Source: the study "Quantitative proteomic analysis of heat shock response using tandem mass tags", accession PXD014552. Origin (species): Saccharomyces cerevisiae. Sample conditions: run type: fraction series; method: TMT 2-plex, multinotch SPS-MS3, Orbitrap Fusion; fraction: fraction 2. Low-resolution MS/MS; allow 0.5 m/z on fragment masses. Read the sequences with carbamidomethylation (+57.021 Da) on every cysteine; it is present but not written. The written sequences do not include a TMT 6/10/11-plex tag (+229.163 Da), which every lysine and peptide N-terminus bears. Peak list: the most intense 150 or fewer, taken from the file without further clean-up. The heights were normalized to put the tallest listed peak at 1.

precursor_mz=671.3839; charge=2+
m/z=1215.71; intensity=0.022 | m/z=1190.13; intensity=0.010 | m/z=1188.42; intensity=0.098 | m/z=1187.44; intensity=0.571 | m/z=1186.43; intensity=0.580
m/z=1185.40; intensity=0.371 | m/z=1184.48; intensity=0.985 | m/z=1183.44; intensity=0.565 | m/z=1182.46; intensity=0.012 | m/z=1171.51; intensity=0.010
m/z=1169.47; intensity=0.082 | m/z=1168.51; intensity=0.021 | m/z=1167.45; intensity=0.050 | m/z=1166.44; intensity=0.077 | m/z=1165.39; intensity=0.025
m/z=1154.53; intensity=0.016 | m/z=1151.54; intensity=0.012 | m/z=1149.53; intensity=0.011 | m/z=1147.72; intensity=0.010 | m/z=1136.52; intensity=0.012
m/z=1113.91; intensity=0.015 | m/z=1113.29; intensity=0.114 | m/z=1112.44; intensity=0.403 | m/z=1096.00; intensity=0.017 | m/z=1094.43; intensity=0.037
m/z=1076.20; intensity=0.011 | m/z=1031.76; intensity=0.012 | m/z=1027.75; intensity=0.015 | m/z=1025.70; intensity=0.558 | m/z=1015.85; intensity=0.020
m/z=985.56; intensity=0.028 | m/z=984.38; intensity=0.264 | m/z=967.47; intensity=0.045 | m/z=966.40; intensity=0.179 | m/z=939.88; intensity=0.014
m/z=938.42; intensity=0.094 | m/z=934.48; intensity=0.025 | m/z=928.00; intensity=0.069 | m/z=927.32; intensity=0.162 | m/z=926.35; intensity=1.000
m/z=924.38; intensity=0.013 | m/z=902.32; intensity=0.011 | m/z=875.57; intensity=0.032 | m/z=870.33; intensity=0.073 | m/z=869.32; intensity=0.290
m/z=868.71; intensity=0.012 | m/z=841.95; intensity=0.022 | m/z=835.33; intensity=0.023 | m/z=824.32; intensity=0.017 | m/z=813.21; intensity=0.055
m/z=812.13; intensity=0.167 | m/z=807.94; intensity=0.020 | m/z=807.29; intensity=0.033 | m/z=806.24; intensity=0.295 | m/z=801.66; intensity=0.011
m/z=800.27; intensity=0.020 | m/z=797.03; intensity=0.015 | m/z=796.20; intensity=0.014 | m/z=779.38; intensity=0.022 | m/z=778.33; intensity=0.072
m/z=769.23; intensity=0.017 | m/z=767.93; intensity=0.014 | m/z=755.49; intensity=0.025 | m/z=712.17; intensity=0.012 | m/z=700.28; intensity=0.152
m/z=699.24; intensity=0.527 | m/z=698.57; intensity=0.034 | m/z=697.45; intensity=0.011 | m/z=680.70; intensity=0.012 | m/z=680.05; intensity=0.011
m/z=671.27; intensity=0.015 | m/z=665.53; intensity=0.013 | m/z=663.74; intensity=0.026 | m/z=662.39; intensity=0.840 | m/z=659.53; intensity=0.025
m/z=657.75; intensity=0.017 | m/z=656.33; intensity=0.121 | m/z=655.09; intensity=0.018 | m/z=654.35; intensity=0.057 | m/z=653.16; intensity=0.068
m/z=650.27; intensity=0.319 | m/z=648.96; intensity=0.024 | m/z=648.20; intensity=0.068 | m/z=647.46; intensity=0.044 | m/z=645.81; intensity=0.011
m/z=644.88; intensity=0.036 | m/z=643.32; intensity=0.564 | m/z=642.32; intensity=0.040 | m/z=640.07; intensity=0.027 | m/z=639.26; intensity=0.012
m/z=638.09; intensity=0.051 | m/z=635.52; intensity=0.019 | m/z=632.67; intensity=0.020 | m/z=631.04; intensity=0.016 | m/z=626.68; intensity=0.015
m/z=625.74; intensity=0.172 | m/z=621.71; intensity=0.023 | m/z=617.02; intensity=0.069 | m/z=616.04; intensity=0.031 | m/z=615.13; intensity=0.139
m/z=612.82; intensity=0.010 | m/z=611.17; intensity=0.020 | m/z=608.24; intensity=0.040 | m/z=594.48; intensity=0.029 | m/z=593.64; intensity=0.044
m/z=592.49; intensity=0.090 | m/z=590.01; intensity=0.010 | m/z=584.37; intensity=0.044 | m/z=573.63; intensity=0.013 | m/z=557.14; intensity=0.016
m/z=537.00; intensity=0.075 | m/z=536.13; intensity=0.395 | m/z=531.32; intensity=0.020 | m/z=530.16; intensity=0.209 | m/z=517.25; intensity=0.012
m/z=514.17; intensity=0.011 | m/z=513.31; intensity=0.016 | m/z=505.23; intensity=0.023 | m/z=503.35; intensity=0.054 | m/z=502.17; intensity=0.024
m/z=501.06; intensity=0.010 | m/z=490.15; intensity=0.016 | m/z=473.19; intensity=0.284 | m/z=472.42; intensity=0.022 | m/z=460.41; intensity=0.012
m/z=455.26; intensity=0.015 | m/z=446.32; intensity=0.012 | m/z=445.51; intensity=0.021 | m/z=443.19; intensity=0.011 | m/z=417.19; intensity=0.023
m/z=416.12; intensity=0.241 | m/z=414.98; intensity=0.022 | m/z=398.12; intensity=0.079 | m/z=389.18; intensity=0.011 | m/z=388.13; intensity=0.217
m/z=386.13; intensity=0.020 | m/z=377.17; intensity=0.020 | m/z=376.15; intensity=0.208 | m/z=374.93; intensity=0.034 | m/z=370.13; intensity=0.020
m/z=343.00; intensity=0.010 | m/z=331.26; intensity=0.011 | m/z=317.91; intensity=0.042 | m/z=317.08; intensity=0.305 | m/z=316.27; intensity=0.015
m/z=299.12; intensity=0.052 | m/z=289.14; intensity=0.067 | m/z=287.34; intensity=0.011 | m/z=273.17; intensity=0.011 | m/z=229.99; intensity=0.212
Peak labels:
376.15: y(1) +K
536.13: y(2) +C
699.24: y(3) +Y
869.32: y(5) +GL
926.35: y(6) +G
317.08: b(1) +S
416.12: b(2) +V
473.19: b(3) +G
530.16: b(4) +G
643.32: b(5) +L
806.24: b(6) +Y
966.40: b(7) +C
398.12: b(2)-H2O
289.14: a(1)
388.13: a(2)
502.17: a(4)
778.33: a(6)
938.42: a(7)
662.39: precursor-H2O^2
377.17: y(1) isotope
417.19: b(2) isotope
531.32: b(4) isotope
537.00: y(2) isotope
700.28: y(3) isotope
807.29: b(6) isotope
870.33: y(5) isotope
927.32: y(6) isotope
967.47: b(7) isotope
Rank 1: SVGGLYCK
Confidence in the match: high
Modified residues: only the fixed ones
Matched intensity: 44%
Bond coverage: 7 of 7
Precursor neutral mass: 1340.753 Da
Residues the ladder does not order: none